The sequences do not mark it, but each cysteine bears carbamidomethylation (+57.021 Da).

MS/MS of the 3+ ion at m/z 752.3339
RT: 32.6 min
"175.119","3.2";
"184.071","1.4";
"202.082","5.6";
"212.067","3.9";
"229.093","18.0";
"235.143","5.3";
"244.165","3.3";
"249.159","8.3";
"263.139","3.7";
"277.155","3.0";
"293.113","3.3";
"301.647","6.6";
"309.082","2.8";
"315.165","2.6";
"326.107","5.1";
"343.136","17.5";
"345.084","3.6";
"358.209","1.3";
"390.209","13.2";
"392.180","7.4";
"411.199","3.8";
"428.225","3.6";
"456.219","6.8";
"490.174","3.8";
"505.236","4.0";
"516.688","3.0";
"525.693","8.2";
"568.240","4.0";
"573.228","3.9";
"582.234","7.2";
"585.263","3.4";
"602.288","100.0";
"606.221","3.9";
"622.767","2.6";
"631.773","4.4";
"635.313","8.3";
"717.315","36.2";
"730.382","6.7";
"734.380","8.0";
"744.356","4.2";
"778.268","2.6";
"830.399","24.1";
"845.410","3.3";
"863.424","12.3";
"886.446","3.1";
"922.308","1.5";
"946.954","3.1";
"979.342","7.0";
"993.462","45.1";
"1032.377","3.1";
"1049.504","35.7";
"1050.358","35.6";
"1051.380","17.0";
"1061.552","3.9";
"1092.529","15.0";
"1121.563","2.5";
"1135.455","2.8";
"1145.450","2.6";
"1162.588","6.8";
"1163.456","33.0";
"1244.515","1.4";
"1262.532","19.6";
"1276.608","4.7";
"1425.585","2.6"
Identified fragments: 175.119 is y1; 390.209 is y3; 505.236 is y4; 602.288 is y5; 301.647 is y5^2+; 717.315 is y6; 830.399 is y7; 993.462 is y8; 1092.529 is y9; 606.221 is b5; 778.268 is b7; 979.342 is b10; 490.174 is b10^2+; 525.693 is b11^2+; 1163.456 is b12; 582.234 is b12^2+; 1262.532 is b13; 631.773 is b13^2+; 1425.585 is b14; 585.263 is y5-17; 1032.377 is b11-18; 516.688 is b11-18^2+; 1145.450 is b12-18; 573.228 is b12-18^2+; 1244.515 is b13-18; 622.767 is b13-18^2+; 184.071 is internal SGG-18; 202.082 is internal SGG; 235.143 is internal VY-28; 249.159 is internal YL-28; 263.139 is internal VY; 277.155 is internal YL; 392.180 is internal YLD
Best candidate: KDSCN[Deamidated]GDSGGALVYLDPDTNR
Est. probability: 95%
Other candidates: n/a
Mods: deamidation on N5
Monoisotopic mass: 2253.9808 Da
Share of listed intensity explained: 62%
Cleavages seen: 12 of 20
Precursor neutral mass: 2253.980 Da
Order not fixed by the main ion series: K1-N5, G6-D7, S8-G10, T19-N20

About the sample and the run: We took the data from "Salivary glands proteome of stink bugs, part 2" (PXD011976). The sample under study is from Nezara viridula. Recorded for this sample: material: salivary glands; sex and stage: mature female; extract: soluble protein extract, trypsin digest. Proteins were subjected to digestion with trypsin. Data acquired on Q Exactive Plus.